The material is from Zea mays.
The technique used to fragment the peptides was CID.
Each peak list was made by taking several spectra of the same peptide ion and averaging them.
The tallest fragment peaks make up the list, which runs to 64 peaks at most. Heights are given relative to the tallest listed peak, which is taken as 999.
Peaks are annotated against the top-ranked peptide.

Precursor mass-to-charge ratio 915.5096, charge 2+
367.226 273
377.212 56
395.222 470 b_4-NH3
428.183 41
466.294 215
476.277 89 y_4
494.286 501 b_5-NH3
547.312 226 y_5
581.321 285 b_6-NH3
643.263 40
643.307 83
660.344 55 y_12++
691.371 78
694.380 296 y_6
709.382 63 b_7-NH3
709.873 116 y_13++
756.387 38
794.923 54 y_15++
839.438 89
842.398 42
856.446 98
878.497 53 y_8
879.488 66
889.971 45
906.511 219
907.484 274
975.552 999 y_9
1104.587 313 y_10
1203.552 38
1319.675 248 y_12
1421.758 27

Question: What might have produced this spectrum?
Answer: QIGLVSQEPALFATSIR, probability 0.99

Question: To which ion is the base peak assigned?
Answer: m/z 975.552 is labelled y_9, which refers to the last 9 residues (PALFATSIR), charge 1+.

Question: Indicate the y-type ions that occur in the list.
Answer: y4, y5, y6, y8, y9, y10, y12, y13 and y15.

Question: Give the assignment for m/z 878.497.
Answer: m/z 878.497 is labelled y_8, which refers to the last 8 residues (ALFATSIR), charge 1+.